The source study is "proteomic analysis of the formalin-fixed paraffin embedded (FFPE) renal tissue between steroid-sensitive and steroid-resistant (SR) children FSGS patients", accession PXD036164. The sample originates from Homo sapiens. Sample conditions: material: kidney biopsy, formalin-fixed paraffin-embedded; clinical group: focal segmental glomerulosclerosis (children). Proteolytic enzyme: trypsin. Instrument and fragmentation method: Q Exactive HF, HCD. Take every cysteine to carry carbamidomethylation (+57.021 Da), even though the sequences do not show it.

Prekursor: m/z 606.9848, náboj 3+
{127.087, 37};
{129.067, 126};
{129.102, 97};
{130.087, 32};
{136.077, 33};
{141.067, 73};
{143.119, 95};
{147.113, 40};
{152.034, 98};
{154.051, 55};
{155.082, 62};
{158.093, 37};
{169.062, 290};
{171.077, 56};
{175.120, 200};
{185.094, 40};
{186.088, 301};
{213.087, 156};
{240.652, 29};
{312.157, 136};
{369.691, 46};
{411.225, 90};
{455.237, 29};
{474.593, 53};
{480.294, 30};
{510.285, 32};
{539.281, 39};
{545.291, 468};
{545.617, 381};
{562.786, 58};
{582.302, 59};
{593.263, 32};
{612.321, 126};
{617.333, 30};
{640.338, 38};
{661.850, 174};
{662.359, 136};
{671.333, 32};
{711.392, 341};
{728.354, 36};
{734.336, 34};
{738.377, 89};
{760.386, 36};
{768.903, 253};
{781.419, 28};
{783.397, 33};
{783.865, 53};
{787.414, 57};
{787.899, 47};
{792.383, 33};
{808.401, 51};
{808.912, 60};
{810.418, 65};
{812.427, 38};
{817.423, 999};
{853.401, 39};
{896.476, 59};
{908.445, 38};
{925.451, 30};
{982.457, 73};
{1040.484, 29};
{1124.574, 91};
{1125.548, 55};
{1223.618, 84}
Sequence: GQPDVVVK(me)EDEEYK(me)R
Confidence in the match: 90%
Modified residues: methylation on K8 and methylation on K14
Formula: C79H127N21O28
Monoisotopic mass: 1817.9159 Da
Precursor mass error: +9.1 ppm
Explained intensity: 65%
Bond coverage: 11 of 14
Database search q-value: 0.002
Precursor neutral mass: 1817.933 Da
Matched peaks: 136.077 = Y immonium; 158.093 = a2; 169.062 = b2-NH3; 175.120 = y1; 185.094 = internal-PD-CO; 186.088 = b2; 213.087 = internal-PD; 240.652 = y3²⁺; 312.157 = internal-PDV; 369.691 = y5²⁺; 411.225 = internal-PDVV; 480.294 = y3; 545.291 = y13³⁺; 562.786 = y8²⁺; 612.321 = y9²⁺; 661.850 = y10²⁺; 711.392 = y11²⁺; 738.377 = y5; 760.386 = y12-NH3²⁺; 768.903 = y12²⁺; 808.912 = y13-NH3²⁺; 817.423 = y13²⁺; 853.401 = y6; 982.457 = y7; 1124.574 = y8; 1223.618 = y9